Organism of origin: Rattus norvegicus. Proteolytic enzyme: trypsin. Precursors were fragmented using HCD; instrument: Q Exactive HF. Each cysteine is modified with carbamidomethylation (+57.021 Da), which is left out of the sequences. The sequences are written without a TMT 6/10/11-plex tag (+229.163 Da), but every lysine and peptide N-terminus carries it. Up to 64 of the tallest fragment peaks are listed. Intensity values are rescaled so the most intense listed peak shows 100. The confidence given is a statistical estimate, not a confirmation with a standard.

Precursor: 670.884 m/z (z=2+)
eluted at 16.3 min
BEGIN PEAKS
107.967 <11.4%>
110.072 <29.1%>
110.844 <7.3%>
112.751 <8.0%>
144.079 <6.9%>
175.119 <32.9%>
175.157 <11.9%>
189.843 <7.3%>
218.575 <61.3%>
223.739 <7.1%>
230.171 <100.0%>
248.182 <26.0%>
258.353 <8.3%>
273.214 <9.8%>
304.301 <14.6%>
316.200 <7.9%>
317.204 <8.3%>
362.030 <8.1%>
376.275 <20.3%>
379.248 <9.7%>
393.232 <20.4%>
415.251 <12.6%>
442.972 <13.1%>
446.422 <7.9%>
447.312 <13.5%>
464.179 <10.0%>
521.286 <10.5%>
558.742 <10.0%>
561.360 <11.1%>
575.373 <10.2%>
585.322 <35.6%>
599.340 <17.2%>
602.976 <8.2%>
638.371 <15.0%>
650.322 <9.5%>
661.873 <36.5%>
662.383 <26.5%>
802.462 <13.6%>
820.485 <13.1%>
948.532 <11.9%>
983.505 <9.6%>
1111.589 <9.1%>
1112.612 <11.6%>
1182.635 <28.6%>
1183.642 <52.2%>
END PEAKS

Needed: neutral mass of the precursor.
The m/z less the proton mass (1.00728), all multiplied by 2, is 1339.753 Da.

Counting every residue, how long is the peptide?
Number of residues: 8.

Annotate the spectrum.
376.275 y1 +K | 561.360 y3 +GQ | 820.485 y6 +SAT | 948.532 y7 +Q | 393.232 b1 +Y | 521.286 b2 +Q | 802.462 y6-H2O | 661.873 precursor-H2O^2+ | 230.171 whole tag

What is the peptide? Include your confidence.
YQSATGQK
Conf.: high

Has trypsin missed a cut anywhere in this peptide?
No.

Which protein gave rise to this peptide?
Tetratricopeptide repeat protein 5 (Ttc5, Q5BK48), residues 309 to 316.